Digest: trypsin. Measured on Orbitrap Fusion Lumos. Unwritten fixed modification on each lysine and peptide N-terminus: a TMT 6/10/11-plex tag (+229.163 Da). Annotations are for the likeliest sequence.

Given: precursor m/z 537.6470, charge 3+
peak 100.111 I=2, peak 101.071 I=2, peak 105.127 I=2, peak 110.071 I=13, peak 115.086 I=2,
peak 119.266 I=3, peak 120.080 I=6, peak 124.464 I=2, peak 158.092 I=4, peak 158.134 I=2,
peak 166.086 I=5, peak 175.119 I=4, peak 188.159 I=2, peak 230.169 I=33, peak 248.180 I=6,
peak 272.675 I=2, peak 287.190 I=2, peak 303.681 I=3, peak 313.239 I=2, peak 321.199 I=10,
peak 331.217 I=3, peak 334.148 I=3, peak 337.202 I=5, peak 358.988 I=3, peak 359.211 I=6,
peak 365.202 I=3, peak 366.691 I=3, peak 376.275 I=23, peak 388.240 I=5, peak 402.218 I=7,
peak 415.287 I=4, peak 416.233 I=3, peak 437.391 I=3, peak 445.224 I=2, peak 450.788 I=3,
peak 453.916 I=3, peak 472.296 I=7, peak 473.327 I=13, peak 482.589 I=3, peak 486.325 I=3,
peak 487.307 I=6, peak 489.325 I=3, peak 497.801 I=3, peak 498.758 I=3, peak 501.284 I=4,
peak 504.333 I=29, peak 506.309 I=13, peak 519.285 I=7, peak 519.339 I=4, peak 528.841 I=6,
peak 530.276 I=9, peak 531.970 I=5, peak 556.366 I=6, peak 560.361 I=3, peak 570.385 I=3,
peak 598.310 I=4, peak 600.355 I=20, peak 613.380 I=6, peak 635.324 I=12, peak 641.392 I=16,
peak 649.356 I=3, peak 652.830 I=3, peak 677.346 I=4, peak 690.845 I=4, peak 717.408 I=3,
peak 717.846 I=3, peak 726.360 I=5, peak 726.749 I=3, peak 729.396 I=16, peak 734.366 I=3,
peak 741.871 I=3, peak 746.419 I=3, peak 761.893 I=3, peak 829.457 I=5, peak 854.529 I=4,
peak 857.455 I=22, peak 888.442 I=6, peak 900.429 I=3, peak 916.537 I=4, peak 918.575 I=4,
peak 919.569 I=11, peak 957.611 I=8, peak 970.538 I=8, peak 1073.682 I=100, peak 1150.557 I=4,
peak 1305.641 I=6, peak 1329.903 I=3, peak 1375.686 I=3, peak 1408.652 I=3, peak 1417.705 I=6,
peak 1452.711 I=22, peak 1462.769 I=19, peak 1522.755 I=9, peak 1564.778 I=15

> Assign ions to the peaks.
376.275  y1 +K
504.333  y2 +Q
641.392  y3 +H
321.199  y3^2
359.211  b1 +E
472.296  b2 +L
600.355  b3 +Q
729.396  b4 +E
857.455  b5 +Q
970.538  b6 +L
486.325  y2-18
487.307  y2-17
331.217  a1
829.457  a5
531.970  precursor-17^3
101.071  imm(Q)
110.071  imm(H)
230.169  cleaved tag

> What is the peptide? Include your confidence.
ELQEQLHQK
ID confidence: 0.99

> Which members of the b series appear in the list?
b1, b2, b3, b4, b5 and b6.

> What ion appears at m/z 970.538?
That peak, m/z 970.538, is b6: the first 6 residues (ELQEQL), charge 1+.

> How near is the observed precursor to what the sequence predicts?
Calculated m/z 537.6471 implies an error of -0.1 ppm.

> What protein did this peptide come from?
Golgin A4 (GOLGA4, A0A8P0PQR9), residues 1162 to 1170.